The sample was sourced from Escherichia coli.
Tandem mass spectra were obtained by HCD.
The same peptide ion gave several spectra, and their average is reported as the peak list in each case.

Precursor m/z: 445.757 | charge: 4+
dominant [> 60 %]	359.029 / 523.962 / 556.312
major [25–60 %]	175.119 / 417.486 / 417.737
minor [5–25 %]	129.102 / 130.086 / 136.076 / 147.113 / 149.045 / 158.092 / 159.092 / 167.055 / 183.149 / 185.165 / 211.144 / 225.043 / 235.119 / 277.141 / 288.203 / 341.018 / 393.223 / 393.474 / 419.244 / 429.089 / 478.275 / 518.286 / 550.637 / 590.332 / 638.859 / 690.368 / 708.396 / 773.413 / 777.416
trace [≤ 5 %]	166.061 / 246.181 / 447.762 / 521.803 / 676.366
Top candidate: LPHRPHLRPAWMIR
Confidence: 99%
Modified residues: none
Elemental formula: C82H130N28O15S
Bonds covered: 11 of 13
Species: Escherichia coli
Order not fixed by the main ion series: L7-R8, A10-W11
What each peak is: 175.119 (y(1)) | 288.203 (y(2)) | 419.244 (y(3)) | 676.366 (y(5)) | 773.413 (y(6)) | 521.803 (y(8)^2) | 590.332 (y(9)^2) | 638.859 (y(10)^2) | 478.275 (y(11)^3) | 523.962 (y(12)^3) | 393.223 (y(12)^4) | 556.312 (y(13)^3) | 417.486 (y(13)^4) | 211.144 (b(2)) | 158.092 (y(1)-NH3) | 708.396 (y(11)-NH3^2) | 417.737 (b(7)-NH3^2) | 183.149 (a(2)) | 235.119 (internal-PH) | 159.092 (W immonium) | 393.474 (y(12)^4+i)